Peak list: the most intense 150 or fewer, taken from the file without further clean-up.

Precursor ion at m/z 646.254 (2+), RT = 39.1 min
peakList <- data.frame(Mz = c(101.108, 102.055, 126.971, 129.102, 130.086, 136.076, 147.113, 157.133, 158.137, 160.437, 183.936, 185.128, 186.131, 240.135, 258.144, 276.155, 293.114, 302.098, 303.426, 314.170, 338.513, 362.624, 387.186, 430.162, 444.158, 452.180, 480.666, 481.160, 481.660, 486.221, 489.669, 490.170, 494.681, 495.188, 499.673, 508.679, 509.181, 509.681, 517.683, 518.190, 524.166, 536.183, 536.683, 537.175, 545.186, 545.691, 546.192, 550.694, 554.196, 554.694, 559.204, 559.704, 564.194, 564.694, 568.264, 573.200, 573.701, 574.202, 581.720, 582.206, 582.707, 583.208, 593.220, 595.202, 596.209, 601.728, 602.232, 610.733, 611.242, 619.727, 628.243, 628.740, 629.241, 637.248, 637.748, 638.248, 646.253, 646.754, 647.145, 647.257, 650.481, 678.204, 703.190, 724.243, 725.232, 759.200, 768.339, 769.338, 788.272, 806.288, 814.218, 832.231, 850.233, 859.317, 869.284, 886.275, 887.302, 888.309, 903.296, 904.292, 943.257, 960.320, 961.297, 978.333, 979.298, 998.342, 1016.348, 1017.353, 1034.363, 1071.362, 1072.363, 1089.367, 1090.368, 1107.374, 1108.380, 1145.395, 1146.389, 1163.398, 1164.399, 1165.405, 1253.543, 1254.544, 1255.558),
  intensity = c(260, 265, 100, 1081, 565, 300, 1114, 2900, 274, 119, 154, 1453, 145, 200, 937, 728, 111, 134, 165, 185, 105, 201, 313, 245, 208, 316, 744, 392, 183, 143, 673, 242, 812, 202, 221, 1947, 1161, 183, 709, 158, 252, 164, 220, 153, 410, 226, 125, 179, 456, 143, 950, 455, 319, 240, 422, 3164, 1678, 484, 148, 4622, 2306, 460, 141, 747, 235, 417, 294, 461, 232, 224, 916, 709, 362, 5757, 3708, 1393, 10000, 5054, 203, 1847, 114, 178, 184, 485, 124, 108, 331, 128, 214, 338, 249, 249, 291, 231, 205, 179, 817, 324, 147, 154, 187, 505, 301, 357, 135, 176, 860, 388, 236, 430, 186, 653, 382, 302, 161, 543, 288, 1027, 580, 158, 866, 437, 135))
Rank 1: ALEGDAEYEEK + a calcium ion in place of two protons (+37.947 Da) (site open)
Posterior probability: 90%
Could also be: -
Protein match: Elongation factor Tu (tuf, A0ABN3ZL50)
Protein positions: 179-189
Taxon: Bacillus atrophaeus
Precursor neutral mass: 1290.493 Da
Annotated peaks:
* 646.253 = p(2+)
* 637.248 = p-H2O(2+)
* 646.754 = p(2+) 13C
* 637.748 = p-H2O(2+) 13C
* 157.133 = a2
* 647.257 = p(2+) 13C2
* 185.128 = b2
* 638.248 = p-H2O(2+) 13C2
* 147.113 = y1
* 129.102 = y1-H2O
* 258.144 = y2-H2O
* 1016.348 = b9
* 887.302 = b8
* 595.202 = b6
* 480.666 = y8-H2O(2+)
* 276.155 = y2
* 489.669 = y8(2+)
* 1089.367 = y9-H2O
* 130.086 = y1-NH3
* 1145.395 = b10
* 960.320 = y8-H2O
* 724.243 = b7
* 610.733 = y10(2+)
* 554.196 = y9(2+)
* 568.264 = y4
* 601.728 = y10-H2O(2+)
* 545.186 = y9-H2O(2+)
* 481.160 = y8-NH3(2+)
* 1017.353 = b9 13C
* 1090.368 = y9-H2O 13C
* 978.333 = y8
* 768.339 = y6
* 888.309 = b8 13C
* 387.186 = y3-H2O
* 1107.374 = y9
* 961.297 = y8-NH3
* 136.076 = immonium Y
* 602.232 = y10-H2O(2+) 13C
* 1146.389 = b10 13C
* 158.137 = a2 13C
* 102.055 = immonium E
* 101.108 = immonium K
* 524.166 = b5
* 490.170 = y8(2+) 13C
* 596.209 = b6 13C
* 859.317 = a8
* 545.691 = y9-H2O(2+) 13C
* 314.170 = b3
* 481.660 = y8-NH3(2+) 13C
* 998.342 = b9-H2O
* 1108.380 = y9 13C
* 904.292 = y7-NH3
* 903.296 = y7-H2O
* 186.131 = b2 13C
* 554.694 = y9(2+) 13C
* 769.338 = y6 13C
* 546.192 = y9-H2O(2+) 13C2
* 293.114 = internal EY

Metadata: Sample organism: Bacillus atrophaeus ATCC 9372. Sample details: strain: ATCC 9372; material: spores; extract: SDS-PAGE single band, trypsin digest. The proteins underwent trypsin digestion. The instrument in this experiment was Q Exactive HF.